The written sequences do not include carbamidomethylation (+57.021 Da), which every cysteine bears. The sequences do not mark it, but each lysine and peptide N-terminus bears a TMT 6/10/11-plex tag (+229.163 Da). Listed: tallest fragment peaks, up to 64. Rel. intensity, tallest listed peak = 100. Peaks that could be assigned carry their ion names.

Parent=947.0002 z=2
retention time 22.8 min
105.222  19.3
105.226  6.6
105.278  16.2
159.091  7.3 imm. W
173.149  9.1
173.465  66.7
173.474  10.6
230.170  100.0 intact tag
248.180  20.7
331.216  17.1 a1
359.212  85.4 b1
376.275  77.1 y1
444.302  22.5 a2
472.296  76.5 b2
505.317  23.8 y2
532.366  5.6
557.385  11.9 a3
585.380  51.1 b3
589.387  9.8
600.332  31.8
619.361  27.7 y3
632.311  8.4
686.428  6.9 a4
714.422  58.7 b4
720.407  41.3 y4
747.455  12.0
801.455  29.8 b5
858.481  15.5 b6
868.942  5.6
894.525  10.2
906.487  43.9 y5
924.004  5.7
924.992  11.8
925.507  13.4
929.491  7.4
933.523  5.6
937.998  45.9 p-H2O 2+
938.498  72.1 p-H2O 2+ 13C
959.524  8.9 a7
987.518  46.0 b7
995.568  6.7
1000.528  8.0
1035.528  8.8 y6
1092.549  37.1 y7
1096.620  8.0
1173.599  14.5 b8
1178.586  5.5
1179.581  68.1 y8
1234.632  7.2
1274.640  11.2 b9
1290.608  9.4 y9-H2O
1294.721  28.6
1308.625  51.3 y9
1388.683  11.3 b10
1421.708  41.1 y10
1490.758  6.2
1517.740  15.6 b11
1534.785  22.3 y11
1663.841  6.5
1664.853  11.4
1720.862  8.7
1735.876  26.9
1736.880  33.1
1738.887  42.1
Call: EIIESGEWTNEK [firm]
Modified residues: only the fixed ones | Monoisotopic mass: 1891.9933 Da | Error: -3.9 ppm | Matched intensity: 71% | Backbone bonds with an ion: 11 of 11 | Protein match: Large ribosomal subunit protein uL23m (CTHT_0033240, G0S5K1) | Residues: 169-180 | Taxon: Chaetomium thermophilum | Order not shown by the fragments: none

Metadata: This one is from Thermochaetoides thermophila. Sample conditions: strain: CGMCC 3.17990; material: mycelium; medium: CCM medium; time: 3 days growth; temperature: 30, 50 and 55 °C mixed in one TMT set; fraction: 5. Enzyme used for proteolysis: trypsin. The peptide ions were fragmented by HCD; the mass spectrometer was Q Exactive Plus.